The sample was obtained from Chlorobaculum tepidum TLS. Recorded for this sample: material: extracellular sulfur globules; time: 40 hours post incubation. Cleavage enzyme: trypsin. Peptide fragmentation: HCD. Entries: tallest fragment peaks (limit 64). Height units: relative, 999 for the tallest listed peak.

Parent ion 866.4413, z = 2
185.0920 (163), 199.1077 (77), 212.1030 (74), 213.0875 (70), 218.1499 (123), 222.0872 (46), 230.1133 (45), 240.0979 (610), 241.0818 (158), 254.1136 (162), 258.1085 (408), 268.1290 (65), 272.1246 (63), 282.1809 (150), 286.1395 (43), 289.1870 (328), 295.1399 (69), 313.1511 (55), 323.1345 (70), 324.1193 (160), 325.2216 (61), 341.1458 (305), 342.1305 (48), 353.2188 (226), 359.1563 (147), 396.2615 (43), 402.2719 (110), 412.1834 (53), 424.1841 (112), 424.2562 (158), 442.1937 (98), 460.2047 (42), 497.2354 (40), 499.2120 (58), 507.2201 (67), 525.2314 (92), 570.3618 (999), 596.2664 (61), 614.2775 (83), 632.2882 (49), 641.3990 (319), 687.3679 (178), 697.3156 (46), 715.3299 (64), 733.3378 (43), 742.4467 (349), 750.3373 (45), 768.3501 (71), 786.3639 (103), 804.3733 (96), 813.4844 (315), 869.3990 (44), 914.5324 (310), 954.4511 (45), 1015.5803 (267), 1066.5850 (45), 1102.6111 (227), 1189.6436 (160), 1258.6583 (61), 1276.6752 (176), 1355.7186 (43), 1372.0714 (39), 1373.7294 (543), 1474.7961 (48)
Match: EQTPSSSTTATAPAIAAK
Reliability: 99%
Runners-up: -
PTMs: none
Calculated monoisotopic mass: 1730.8687 Da
Precursor mass error: -0.4 ppm
Explained intensity: 79%
Backbone bonds with an ion: 14 of 17
Source protein: Multidrug resistance protein MdtA-like C-terminal permuted SH3 domain-containing protein (CT2048, Q8KAV3)
Position in protein: 57-74
Species: Chlorobaculum tepidum
Order not fixed by the main ion series: E1-Q2, P13-A14, A17-K18
Explained peaks:
185.0920: int(PS)
199.1077: int(TP)
218.1499: y2
230.1133: a2
240.0979: b2-H2O
241.0818: b2-NH3
254.1136: int(PSS-H2O)
258.1085: b2
268.1290: int(TPS-H2O)
272.1246: int(PSS)
282.1809: int(PAI)
286.1395: int(TPS)
289.1870: y3
341.1458: b3-H2O
342.1305: b3-NH3
353.2188: int(APAI)
359.1563: b3
402.2719: y4
424.2562: int(PAIAA)
460.2047: int(PSSST)
525.2314: b5-H2O
570.3618: y6
641.3990: y7
687.3679: y15^2
742.4467: y8
813.4844: y9
914.5324: y10
1015.5803: y11
1102.6111: y12
1189.6436: y13
1258.6583: y14-H2O
1276.6752: y14
1355.7186: y15-H2O
1373.7294: y15